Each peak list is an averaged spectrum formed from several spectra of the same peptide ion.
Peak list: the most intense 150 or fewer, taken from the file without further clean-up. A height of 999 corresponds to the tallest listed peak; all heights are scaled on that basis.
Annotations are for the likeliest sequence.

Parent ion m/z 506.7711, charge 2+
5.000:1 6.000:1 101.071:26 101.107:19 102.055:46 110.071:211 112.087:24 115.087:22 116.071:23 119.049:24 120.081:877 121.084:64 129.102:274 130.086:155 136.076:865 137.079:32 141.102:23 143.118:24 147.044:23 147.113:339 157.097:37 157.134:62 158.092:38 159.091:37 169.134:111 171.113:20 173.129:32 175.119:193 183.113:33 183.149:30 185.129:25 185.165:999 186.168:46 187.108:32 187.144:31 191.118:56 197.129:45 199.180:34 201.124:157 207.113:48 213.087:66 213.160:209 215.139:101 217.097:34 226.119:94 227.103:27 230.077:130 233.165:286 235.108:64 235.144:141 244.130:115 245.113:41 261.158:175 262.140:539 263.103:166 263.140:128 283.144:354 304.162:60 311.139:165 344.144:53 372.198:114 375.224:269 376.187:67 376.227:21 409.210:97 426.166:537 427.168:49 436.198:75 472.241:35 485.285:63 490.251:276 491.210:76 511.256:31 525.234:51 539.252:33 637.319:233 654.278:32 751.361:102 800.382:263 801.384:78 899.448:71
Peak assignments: 147.113 = y1 | 262.140 = y2 | 375.224 = y3 | 490.251 = y4 | 637.319 = y5 | 800.382 = y6 | 899.448 = y7 | 213.160 = b2 | 129.102 = y1-H2O | 130.086 = y1-NH3 | 244.130 = y2-H2O | 245.113 = y2-NH3 | 472.241 = y4-H2O | 185.165 = a2 | 235.108 = internal-FD-CO | 235.144 = internal-VY-CO | 263.103 = internal-FD | 263.140 = internal-VY | 283.144 = internal-YF-CO | 311.139 = internal-YF | 344.144 = internal-DLD | 376.187 = internal-FDL | 426.166 = internal-YFD | 491.210 = internal-FDLD | 525.234 = internal-VYFD | 539.252 = internal-YFDL | 101.107 = immonium K | 120.081 = immonium F | 136.076 = immonium Y | 121.084 = immonium F 13C | 137.079 = immonium Y 13C | 186.168 = a2 13C | 376.227 = y3 13C | 427.168 = internal-YFD 13C | 801.384 = y6 13C
Putative peptide: IVYFDLDK
Estimated confidence: 99%
Modifications: none; Molecular formula: C49H73N9O14; Calculated monoisotopic mass: 1011.5277 Da; Explained intensity: 72%; Bond coverage: 7 of 7; Order not fixed by the main ion series: none

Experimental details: The sample comes from Escherichia coli. The spectra were recorded with HCD fragmentation.